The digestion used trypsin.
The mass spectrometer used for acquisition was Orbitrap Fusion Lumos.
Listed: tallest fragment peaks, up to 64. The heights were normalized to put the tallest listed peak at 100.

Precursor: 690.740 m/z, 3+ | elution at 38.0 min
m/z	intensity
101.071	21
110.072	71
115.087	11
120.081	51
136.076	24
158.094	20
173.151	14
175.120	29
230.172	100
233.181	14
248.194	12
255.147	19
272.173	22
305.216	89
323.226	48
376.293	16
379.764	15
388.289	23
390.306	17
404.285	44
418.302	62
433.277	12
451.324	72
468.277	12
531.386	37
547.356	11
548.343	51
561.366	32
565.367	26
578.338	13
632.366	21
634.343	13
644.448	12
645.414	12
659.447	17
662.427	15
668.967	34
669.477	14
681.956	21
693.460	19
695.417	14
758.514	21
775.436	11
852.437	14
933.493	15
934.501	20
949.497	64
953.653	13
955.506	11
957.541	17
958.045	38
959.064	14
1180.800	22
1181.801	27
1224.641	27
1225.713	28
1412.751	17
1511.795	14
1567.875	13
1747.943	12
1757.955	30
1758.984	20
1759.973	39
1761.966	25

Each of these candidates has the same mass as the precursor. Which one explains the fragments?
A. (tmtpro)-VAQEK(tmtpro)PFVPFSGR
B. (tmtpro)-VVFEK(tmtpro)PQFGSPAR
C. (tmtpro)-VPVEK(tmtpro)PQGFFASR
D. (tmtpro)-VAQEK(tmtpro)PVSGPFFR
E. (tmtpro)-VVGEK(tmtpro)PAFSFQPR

Final answer: E, (tmtpro)-VVGEK(tmtpro)PAFSFQPR.

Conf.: 99%
Fragment annotation:
101.07 Imm-Q
120.08 Imm-F
158.09 y1-NH3
175.12 y1
255.15 y2-NH3
272.17 y2
305.22 whole tag
376.29 a1
404.29 b1
561.37 b5 2+
634.34 y5
645.41 b7 2+
775.44 y11-H2O 2+
852.44 y7
949.50 y8
1567.88 y11